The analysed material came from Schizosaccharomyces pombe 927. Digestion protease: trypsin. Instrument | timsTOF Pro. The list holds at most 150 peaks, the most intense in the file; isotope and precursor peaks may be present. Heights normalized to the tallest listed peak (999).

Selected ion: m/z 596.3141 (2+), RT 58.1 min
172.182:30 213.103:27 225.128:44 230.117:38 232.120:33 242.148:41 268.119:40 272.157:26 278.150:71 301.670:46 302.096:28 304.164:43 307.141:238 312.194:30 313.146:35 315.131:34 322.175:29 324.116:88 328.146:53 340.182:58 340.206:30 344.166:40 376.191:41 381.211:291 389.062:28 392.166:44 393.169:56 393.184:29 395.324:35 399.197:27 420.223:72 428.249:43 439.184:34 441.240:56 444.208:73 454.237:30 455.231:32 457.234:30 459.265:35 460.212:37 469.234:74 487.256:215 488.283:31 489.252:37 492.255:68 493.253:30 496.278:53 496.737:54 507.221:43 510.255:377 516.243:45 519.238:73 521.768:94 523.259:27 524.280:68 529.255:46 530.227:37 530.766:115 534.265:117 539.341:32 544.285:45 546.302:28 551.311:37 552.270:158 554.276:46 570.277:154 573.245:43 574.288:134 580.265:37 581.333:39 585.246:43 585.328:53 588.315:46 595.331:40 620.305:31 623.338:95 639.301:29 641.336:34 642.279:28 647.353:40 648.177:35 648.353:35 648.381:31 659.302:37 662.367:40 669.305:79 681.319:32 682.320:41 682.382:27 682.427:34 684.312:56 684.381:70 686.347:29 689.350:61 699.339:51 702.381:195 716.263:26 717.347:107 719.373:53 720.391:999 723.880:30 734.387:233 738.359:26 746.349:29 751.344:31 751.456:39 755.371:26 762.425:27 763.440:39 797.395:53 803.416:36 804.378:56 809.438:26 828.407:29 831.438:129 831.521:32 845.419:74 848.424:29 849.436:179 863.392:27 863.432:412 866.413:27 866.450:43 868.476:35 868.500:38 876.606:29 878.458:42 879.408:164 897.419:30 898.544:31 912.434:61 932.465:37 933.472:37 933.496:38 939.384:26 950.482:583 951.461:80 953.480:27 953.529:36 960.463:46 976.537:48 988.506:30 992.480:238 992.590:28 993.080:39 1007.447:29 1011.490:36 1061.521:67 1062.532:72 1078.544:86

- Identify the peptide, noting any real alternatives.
  IQTEPLEFSK
Conf.: 0.99

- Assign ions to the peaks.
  [(381.211, "y3"), (510.255, "y4"), (623.338, "y5"), (720.391, "y6"), (849.436, "y7"), (950.482, "y8"), (1078.544, "y9"), (242.148, "b2"), (682.382, "b6"), (702.381, "y6-H2O"), (932.465, "y8-H2O"), (1061.521, "y9-NH3"), (530.766, "y9-H2O++"), (552.270, "b5-NH3"), (487.256, "internal-PLEF"), (574.288, "internal-PLEFS"), (933.472, "y8-H2O isotope"), (1062.532, "y9-NH3 isotope")]

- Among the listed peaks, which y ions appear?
  y3, y4, y5, y6, y7, y8 and y9.

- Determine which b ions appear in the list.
  b2 and b6.